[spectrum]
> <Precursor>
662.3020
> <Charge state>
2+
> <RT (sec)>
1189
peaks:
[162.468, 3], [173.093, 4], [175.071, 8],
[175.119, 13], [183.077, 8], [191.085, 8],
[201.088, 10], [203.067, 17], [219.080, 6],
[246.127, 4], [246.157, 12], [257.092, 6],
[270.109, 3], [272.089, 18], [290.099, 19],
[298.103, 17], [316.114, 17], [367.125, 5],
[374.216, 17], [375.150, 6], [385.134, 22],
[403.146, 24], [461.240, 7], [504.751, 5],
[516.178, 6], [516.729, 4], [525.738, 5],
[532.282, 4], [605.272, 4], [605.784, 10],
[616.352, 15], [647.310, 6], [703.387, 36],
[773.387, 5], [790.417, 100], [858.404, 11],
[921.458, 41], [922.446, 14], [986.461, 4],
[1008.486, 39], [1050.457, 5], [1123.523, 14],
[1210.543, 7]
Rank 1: (+42.01)-ASDSMSSK(+114.04)QAR
ID confidence: near certain
Alternatives: -
Mass error: +0.7 ppm | Bonds covered: 10 of 10 | From protein: Kelch-like protein 8 (KLHL8, Q9P2G9) | Taxon: Homo sapiens | Measured neutral mass: 1322.589 Da | Residues the ladder does not order: none
Fragment annotation:
ion	m/z
a2	173.093
int(SS)	175.071
y1	175.119
b2-H2O	183.077
int(SM-CO)	191.085
b2	201.088
int(SD)	203.067
int(SM)	219.080
y2	246.157
int(SDS-H2O)	272.089
int(SDS)	290.099
b3-H2O	298.103
b3	316.114
y3	374.216
a4	375.150
b4-H2O	385.134
b4	403.146
y7^2+	461.240
y8^2+	504.751
b5-H2O	516.178
y10^2+	605.784
y4	616.352
y5	703.387
y6-NH3	773.387
y6	790.417
y7	921.458
y8	1008.486
y9	1123.523
y10	1210.543

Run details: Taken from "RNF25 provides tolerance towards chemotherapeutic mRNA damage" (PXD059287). Source species: Homo sapiens. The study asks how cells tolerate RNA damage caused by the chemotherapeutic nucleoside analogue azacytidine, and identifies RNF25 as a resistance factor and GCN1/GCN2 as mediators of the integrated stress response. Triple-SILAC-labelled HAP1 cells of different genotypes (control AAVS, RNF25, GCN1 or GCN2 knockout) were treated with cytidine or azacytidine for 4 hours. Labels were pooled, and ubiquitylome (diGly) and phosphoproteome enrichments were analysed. The sample: strain: HAP1; material: cells; dose: 5 µM; time: 4 hours; extract: diGly (ubiquitin remnant) peptide enrichment. Proteins were digested with trypsin. MS instrument: Q Exactive Plus | fragmentation: HCD.